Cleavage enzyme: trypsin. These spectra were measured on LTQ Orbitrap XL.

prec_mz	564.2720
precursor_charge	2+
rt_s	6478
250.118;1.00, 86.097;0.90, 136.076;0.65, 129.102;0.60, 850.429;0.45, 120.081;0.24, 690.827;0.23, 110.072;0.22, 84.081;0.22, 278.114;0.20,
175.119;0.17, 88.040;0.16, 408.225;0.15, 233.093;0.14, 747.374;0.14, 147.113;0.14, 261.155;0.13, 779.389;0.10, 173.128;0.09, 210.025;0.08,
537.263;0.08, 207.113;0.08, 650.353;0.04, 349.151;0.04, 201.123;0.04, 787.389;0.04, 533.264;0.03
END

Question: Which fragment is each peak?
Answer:
  84.081 immonium K-NH3
  86.097 immonium L/I
  120.081 immonium F
  129.102 y1-H2O
  136.076 immonium Y
  147.113 y1
  250.118 a2
  261.155 y2
  278.114 b2
  349.151 b3
  408.225 y3
  537.263 y4
  650.353 y5
  779.389 y6
  850.429 y7

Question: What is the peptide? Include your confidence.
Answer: NYAEIEFNK, very high, 99%

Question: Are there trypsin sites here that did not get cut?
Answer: Missed sites: 0.